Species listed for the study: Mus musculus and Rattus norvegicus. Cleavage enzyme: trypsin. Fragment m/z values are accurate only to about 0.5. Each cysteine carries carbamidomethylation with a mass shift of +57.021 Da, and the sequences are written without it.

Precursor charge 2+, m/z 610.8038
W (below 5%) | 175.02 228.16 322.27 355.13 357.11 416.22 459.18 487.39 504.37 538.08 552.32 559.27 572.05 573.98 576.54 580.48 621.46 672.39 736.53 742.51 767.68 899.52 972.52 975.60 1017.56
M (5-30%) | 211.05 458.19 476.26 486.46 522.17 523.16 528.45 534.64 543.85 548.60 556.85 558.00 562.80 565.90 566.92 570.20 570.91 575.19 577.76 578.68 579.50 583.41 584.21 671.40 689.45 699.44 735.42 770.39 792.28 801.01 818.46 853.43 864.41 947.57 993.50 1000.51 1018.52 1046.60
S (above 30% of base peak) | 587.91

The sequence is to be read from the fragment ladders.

The neutral mass is 1219.593 Da for the 2+ precursor at m/z 610.8038.

Take water plus a proton (19.018) as the start and read the y series from the C-terminus:
y1 175.02: +156.00 = R
y2 322.27: +147.25 = F
y4 522.17: +199.90 = a gap (could be A + E, or L/I + S, or T + V, in either order)
y5 621.46: +99.29 = V
y6 735.42: +113.96 = N
y7 864.41: +128.99 = E
y8 993.50: +129.09 = E
Mass difference, last y ion to MH+: 227.10 = a gap (could be A + R, or K/Q + V, or L/I + N, in either order)

For the b series, read from the N-terminus and start from a proton (1.007):
b2 228.16: +227.15 = a gap (could be A + R, or K/Q + V, or L/I + N, in either order)
b3 357.11: +128.95 = E
b4 486.46: +129.35 = E
b6 699.44: +212.98 = a gap (could be G + R, or N + V, in either order)
b7 770.39: +70.95 = A
b8 899.52: +129.13 = a gap consistent with E
b9 1046.60: +147.08 = F
From: last b ion; to: whole peptide (MH+ - H2O); difference: 155.99 = R

What the steps support is [gap 227.15]EENVA[gap 129.13]FR; they leave the rest open.

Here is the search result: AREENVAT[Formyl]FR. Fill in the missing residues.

227.15 = AR (calculated 227.138)
129.13 = T[Formyl] (calculated 129.043)
Calculated mass 1219.595 Da; observed 1219.593 Da.

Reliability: high, 90%
Fragment assignments: b4 = 486.46, y6 = 735.42, b7 = 770.39, y8 = 993.50, y4 = 522.17, y7 = 864.41, b6 = 699.44, a6 = 671.40, a4 = 458.19, a9 = 1018.52, y4 isotope = 523.16, b9 = 1046.60, b4 isotope = 487.39, y2 = 322.27, y1 = 175.02, y5 = 621.46, b3 = 357.11, b2 = 228.16, y6 isotope = 736.53, b8 = 899.52, y4-H2O = 504.37